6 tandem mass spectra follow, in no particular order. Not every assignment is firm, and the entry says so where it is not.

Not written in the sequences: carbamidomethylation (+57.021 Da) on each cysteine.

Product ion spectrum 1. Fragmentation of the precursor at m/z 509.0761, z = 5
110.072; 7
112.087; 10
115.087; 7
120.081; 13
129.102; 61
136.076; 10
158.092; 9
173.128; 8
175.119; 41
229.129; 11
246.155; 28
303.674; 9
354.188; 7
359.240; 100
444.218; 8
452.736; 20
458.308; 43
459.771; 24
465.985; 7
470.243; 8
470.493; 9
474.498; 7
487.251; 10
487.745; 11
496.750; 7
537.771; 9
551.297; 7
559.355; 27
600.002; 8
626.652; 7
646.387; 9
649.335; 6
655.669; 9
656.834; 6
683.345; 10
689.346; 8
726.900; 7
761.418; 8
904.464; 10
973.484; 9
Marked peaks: -
Suggested sequence: unknown

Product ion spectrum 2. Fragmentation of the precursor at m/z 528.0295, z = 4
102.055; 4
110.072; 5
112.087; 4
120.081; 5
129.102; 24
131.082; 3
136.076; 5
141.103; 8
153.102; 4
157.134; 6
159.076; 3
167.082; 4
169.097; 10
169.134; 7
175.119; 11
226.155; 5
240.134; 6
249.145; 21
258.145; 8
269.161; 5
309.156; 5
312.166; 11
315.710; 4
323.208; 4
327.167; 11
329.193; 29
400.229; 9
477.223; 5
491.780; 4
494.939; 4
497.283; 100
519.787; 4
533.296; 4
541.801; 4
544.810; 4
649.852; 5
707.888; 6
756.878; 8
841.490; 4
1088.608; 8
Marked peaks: -
Suggested sequence: unknown

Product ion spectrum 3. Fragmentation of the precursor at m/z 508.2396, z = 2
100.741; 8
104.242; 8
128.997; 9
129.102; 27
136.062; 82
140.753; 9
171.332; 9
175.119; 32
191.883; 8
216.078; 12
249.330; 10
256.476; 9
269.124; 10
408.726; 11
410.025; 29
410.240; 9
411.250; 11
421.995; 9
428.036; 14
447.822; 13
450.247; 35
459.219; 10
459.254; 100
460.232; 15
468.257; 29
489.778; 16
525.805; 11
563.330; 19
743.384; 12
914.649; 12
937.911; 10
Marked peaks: -
Suggested sequence: none found

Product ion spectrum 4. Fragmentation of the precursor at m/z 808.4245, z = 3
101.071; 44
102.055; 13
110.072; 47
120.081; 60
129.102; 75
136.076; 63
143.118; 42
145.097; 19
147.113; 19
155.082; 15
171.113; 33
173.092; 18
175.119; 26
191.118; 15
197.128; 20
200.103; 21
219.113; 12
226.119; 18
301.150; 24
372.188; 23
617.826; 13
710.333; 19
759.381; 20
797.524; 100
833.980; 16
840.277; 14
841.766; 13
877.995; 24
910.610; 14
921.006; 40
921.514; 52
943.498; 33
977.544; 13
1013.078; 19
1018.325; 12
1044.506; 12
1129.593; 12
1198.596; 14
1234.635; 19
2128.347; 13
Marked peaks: -
Suggested sequence: unidentified

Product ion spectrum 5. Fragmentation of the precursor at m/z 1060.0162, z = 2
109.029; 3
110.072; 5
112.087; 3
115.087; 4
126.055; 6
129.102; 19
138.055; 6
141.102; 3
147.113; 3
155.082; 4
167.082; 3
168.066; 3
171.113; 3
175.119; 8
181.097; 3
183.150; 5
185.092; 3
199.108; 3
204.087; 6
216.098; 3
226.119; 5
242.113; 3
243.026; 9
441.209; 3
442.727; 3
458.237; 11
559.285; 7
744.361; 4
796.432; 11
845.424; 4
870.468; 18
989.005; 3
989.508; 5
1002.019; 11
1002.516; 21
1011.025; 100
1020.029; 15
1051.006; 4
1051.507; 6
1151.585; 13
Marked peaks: -
Suggested sequence: no peptide assigned

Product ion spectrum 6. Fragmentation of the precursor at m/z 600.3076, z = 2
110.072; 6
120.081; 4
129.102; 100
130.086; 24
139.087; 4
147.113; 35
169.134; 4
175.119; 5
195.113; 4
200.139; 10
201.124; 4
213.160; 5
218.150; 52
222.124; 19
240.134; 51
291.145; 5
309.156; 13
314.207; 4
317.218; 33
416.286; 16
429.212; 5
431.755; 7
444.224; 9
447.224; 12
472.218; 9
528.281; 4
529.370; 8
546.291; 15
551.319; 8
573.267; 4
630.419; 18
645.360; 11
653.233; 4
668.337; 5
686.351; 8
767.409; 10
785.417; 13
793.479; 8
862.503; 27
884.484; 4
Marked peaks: -
Suggested sequence: unidentified

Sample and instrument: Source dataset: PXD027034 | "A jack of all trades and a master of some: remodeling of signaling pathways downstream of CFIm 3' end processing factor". In terms of species, the sample is from Homo sapiens. Sample conditions: material: cultured cells (cell line). The measurements were made on Q Exactive HF.